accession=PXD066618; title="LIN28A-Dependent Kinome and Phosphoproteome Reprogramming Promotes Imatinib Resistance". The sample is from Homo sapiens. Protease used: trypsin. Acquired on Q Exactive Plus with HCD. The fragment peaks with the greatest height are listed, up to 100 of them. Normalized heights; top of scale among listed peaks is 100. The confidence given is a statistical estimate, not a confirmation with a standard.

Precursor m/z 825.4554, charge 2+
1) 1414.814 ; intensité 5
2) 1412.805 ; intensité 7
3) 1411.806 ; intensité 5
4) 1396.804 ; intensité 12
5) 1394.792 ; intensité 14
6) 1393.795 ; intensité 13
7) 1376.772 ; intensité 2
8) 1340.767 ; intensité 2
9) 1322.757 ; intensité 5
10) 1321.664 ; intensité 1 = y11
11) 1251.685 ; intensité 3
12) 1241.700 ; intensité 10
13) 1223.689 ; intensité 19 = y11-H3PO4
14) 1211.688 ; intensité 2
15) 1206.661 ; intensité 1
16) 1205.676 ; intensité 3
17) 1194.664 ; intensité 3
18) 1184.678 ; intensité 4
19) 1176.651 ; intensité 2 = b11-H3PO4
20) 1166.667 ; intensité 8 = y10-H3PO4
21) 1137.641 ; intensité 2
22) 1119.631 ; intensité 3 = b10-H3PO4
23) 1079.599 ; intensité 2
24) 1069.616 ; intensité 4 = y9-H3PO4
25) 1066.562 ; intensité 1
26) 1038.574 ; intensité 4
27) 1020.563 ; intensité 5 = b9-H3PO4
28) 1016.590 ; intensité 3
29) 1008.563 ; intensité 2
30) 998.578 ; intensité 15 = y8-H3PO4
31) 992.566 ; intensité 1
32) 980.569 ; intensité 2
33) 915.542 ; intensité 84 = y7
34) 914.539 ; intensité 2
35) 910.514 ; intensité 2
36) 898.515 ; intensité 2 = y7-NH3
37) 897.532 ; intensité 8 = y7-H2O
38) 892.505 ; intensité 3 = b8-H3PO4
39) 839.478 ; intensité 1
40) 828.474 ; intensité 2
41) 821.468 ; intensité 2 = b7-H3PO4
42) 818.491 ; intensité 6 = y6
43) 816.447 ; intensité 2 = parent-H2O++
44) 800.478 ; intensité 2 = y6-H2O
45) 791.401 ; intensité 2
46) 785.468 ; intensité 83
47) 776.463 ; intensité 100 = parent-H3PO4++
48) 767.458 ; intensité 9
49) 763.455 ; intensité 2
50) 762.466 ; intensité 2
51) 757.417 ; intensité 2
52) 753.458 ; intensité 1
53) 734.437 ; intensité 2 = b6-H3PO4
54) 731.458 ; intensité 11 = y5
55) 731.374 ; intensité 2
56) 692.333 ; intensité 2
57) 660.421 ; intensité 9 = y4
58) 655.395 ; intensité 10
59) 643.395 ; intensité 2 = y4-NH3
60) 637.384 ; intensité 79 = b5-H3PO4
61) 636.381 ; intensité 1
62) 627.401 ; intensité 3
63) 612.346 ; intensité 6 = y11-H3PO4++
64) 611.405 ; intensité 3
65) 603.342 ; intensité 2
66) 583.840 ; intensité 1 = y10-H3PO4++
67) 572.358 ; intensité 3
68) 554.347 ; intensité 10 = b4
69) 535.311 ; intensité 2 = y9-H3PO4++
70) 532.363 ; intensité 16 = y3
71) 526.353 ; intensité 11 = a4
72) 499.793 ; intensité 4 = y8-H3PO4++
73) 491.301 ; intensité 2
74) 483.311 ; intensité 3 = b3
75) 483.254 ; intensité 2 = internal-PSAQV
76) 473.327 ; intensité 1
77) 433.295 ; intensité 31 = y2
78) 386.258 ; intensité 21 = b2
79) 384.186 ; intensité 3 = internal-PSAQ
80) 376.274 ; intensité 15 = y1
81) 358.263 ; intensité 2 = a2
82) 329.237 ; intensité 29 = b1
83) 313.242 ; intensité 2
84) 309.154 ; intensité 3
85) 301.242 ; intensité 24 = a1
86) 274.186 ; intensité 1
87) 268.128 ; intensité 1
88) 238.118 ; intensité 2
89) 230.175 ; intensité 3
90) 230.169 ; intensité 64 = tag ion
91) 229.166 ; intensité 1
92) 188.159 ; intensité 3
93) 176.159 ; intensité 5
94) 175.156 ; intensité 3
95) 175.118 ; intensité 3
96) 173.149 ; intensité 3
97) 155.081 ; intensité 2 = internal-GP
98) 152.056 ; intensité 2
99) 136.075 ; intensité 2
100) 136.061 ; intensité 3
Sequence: (tmt)-VGPAT(ph)PSAQVGK(tmt)
Certainty: firm
Alternatives: none close
Modified residues: a TMT 6/10/11-plex tag on the N-terminus, phosphorylation on T5 and a TMT 6/10/11-plex tag on K12 | Calculated mass: 1648.8955 Da | Error: +0.4 ppm | Explained intensity: 68% | Backbone bonds with an ion: 11 of 11